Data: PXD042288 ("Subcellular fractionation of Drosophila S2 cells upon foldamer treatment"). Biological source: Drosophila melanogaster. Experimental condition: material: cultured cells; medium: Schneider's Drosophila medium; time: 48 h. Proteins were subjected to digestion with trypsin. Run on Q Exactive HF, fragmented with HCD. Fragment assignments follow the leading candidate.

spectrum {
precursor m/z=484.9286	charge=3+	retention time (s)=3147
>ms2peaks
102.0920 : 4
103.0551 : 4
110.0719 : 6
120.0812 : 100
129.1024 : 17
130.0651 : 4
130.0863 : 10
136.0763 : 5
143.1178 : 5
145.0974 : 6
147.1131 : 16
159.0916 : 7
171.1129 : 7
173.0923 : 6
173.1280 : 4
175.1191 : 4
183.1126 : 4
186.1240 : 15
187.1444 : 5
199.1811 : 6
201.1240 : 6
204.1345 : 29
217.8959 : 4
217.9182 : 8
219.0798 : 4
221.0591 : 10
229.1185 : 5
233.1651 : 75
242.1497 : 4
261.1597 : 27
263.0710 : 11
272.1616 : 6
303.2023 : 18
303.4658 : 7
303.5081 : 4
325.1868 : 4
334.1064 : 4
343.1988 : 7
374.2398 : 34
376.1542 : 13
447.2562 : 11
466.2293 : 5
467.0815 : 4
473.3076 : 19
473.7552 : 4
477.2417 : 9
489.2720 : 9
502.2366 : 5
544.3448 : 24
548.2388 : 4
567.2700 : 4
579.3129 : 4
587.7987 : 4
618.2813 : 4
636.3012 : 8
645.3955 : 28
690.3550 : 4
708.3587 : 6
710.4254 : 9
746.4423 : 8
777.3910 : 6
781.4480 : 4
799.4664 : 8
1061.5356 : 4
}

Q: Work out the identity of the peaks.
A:
  147.1131 y1 +K
  204.1345 y2 +G
  303.2023 y3 +V
  473.3076 y5 +VA
  544.3448 y6 +A
  645.3955 y7 +T
  746.4423 y8 +T
  261.1597 b2 +FL
  374.2398 b3 +L
  489.2720 b4 +D
  636.3012 b5 +M(ox)
  129.1024 y1-18
  130.0863 y1-17
  186.1240 y2-18
  799.4664 y9-18
  473.7552 y10-18^2+
  1061.5356 b10-18
  233.1651 a2
  143.1178 int AV-28
  145.0974 int AT-28
  171.1129 int AV
  173.0923 int AT
  201.1240 int LD-28
  219.0798 int M(ox)A
  229.1185 int LD
  242.1497 int AVA
  263.0710 int DM(ox)
  272.1616 int TAV
  334.1064 int DM(ox)A
  343.1988 int TAVA
  376.1542 int LDM(ox)
  120.0812 immonium F

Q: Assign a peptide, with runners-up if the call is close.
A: FLLDM(ox)ATTAVAVGK
Confidence in the match: 0.99
Competing matches: none

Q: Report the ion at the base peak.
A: The signal at m/z 120.0812 is annotated immonium F: the immonium ion of phenylalanine.

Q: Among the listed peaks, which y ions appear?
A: y1, y2, y3, y5, y6, y7 and y8.